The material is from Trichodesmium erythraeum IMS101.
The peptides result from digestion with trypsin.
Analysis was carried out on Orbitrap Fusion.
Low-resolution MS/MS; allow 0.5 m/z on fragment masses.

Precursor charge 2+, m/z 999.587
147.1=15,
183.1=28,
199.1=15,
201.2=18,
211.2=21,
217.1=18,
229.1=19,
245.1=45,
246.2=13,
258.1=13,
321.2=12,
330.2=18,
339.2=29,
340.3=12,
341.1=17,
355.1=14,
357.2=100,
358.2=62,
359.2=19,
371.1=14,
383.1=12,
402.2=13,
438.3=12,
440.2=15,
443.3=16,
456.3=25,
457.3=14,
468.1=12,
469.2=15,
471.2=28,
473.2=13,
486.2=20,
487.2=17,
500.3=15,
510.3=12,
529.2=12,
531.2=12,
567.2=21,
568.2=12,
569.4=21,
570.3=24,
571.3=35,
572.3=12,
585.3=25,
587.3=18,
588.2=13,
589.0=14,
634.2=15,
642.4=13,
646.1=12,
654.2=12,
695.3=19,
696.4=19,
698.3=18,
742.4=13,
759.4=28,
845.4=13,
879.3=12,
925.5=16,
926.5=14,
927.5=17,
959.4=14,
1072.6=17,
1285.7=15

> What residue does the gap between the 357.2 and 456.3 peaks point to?
Peak-to-peak difference 99.1; matches valine (V), residue mass 99.1.

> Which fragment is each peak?
147.1 [y1+], 217.1 [a2+], 245.1 [b2+], 330.2 [a3+], 339.2 [y3-H2O+], 357.2 [y3+], 438.3 [y4-H2O+], 456.3 [y4+], 469.2 [b4-NH3+], 486.2 [b4+], 569.4 [y5+], 587.3 [a5+], 696.4 [b6-H2O+], 959.4 [b9+], 1072.6 [b10+]

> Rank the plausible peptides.
FPIQEVSTGIPFIIVPLK
Reliability: 0.90
Not ruled out: FPIQVESTGIPFIIVPLK (0.10)
The peaks leave doubt about the order of one residue pair.

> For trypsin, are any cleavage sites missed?
Zero.